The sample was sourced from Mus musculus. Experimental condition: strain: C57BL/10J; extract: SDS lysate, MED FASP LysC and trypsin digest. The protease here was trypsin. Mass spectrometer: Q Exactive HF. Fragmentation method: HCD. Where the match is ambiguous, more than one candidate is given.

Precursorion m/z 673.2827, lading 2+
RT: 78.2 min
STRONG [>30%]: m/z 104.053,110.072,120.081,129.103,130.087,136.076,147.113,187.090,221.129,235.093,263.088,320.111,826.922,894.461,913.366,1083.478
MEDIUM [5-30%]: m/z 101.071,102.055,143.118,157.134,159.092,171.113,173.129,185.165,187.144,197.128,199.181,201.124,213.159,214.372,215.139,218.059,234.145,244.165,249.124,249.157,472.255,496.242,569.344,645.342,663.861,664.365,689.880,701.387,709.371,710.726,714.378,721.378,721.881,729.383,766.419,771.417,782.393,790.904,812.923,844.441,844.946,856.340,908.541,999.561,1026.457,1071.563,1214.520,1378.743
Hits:
1. MMGLGGGMDFDSK (confidence 0.99)
Modifications: none | Chemical formula: C55H88N14O19S3 | Share of listed intensity explained: 39% | Protein: NAD-dependent protein deacetylase sirtuin-2 (Sirt2, Q8VDQ8) | Taxon: Mus musculus | Measured neutral mass: 1344.551 Da
Identified fragments: 104.053 immonium M | 120.081 immonium F | 129.103 y1-H2O | 130.087 y1-NH3 | 147.113 y1 | 234.145 y2 | 235.093 a2 | 263.088 b2 | 320.111 b3 | 496.242 y4 | 913.366 y9 | 1026.457 y10 | 1083.478 y11 | 1214.520 y12